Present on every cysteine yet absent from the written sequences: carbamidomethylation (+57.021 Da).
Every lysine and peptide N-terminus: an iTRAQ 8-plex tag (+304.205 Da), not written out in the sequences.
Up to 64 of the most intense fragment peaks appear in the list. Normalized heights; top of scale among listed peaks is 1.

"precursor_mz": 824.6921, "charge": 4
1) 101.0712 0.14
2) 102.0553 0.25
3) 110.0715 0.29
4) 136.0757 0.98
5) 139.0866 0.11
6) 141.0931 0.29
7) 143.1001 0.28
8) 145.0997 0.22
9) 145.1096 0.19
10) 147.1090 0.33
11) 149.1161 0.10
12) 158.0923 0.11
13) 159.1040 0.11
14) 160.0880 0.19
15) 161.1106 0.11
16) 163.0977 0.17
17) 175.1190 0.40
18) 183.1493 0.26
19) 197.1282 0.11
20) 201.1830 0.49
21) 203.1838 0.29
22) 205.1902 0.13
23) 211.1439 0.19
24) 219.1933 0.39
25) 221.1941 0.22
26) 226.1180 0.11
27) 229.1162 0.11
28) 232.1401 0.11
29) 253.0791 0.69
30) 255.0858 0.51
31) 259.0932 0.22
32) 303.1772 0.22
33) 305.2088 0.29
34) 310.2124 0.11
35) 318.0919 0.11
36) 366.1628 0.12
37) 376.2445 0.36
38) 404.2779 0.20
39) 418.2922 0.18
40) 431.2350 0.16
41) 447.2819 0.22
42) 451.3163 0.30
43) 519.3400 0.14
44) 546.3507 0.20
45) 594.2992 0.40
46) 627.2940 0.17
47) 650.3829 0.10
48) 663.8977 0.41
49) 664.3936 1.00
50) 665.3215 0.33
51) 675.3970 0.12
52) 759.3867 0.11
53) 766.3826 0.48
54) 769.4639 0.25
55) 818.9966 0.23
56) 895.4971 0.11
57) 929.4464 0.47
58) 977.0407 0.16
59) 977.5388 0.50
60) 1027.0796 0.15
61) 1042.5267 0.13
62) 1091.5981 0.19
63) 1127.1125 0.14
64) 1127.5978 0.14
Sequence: AAVQ(+0.98)GYKPIVSDDVEALYTAYQAGR at M+1
Confidence: 90%
Modified residues: deamidation on Q4
Molecular formula: C134[13C]14H232N36[15N]2O46
Monoisotopic mass: 3293.7393 Da
Bonds covered: 17 of 24
Protein: Amino acid transport system substrate-binding protein (MAE_57080, B0JHW8)
Location: 180-204
Precursor neutral mass: 3294.739 Da (M+1 peak)
Order taken from the database: A1-A2, G5-K7, P8-I9, S11-D13, T19-A20
Fragment ions:
101.0712	immonium Q
102.0553	immonium E
136.0757	immonium Y
158.0923	y1-NH3
175.1190	y1
183.1493	internal PI-CO
211.1439	internal PI
229.1162	internal VQ(+0.98)
232.1401	y2
303.1772	y3
310.2124	internal PIV
318.0919	internal SDD
431.2350	y4
447.2819	b2
546.3507	b3
594.2992	y5
627.2940	internal PIVSDD
664.3936	b7^2+
675.3970	b4
766.3826	y7
769.4639	b9^2+
818.9966	b10^2+
929.4464	y8
977.5388	b13^2+
1027.0796	b14^2+
1042.5267	y9
1091.5981	b15^2+
1127.1125	b16^2+

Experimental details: The sample was sourced from Microcystis aeruginosa. Experimental condition: strain: FACHB-905; material: cells; medium: BG-11 with varied phosphorus; time: 7 days; mixed conditions: phosphorus 5.4 mg/L (2 replicates), 0.054 mg/L (3 replicates), 0 mg/L (3 replicates); fraction: SCX fraction 9. Cleaved with trypsin. Instrument used: Q Exactive HF. Fragmentation used: HCD.